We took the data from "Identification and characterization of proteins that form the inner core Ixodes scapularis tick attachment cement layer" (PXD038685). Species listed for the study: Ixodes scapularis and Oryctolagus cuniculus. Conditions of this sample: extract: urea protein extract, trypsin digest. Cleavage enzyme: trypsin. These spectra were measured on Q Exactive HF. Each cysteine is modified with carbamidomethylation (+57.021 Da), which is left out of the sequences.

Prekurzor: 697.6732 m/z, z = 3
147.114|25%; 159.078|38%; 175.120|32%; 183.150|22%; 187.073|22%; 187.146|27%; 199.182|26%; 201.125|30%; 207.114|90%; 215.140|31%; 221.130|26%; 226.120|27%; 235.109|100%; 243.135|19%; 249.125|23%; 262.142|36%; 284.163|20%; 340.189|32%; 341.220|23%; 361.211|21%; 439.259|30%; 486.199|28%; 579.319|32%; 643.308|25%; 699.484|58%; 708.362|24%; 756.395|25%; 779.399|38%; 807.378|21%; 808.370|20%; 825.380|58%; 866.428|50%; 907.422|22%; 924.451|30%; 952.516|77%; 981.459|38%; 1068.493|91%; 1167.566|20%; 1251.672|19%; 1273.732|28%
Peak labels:
- y1, 147.11
- a2, 159.08
- b2, 187.07
- internal LE-CO, 215.14
- internal LE, 243.14
- y2, 262.14
- internal PLE, 340.19
- y3, 361.21
- internal PLEV, 439.26
- b5, 486.20
- y5, 579.32
- y6, 708.36
- y7, 779.40
- b8, 825.38
- y8, 866.43
- b9-NH3, 907.42
- b9, 924.45
- y9, 981.46
- y10, 1068.49
- y11, 1167.57
Ranking:
- DAQGNPLEVVSDSAEFAVDK: almost certain, 99%
Elemental formula: C89H139N23O35 | Theoretical neutral mass: 2089.9804 Da | Mass error: +8.3 ppm | Precursor neutral mass: 2089.998 Da | Stretches of unproven order: D1-A2, Q3-N5, P6-E8, F16-A17